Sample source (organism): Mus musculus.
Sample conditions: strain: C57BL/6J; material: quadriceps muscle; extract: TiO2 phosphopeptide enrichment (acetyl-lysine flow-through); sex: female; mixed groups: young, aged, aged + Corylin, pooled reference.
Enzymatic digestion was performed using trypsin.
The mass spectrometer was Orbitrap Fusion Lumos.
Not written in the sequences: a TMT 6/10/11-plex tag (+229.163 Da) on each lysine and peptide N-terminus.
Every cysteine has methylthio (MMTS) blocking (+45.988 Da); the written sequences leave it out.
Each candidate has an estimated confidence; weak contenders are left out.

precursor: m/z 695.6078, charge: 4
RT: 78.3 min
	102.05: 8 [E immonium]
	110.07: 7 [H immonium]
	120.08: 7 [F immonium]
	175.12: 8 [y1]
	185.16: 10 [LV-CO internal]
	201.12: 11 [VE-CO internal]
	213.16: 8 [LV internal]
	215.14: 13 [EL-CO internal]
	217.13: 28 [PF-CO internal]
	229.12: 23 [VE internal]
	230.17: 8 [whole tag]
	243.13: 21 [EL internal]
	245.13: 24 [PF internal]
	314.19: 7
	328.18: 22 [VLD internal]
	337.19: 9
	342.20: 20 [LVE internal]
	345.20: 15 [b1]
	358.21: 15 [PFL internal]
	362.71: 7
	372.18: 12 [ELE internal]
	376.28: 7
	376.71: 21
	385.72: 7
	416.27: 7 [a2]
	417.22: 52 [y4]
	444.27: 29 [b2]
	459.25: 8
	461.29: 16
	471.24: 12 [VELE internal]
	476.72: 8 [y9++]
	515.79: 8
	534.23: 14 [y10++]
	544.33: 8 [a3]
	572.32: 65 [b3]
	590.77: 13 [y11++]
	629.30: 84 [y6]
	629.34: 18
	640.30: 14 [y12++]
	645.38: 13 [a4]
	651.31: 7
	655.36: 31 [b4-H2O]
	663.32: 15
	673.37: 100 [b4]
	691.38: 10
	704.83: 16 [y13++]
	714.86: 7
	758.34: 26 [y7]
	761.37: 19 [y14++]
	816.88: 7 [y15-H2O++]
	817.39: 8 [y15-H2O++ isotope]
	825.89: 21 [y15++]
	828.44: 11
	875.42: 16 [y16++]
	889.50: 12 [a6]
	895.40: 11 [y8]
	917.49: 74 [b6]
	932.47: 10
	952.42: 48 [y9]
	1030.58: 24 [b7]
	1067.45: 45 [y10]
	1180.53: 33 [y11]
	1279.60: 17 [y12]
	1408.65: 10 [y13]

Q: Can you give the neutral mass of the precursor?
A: It comes to 2778.402 Da, via (m/z − 1.00728) × 4.

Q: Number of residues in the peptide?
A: Length: 23 residues.

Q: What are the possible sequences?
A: DVQTPFLVELEVLDGHEPDGGQR [0.99]

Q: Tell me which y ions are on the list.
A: y1, y4, y6, y7, y8, y9, y10, y11, y12, y13, y14, y15 and y16.

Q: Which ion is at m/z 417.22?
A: The ion y4 gives the peak at m/z 417.22; it corresponds to the last 4 residues (GGQR), charge 1+.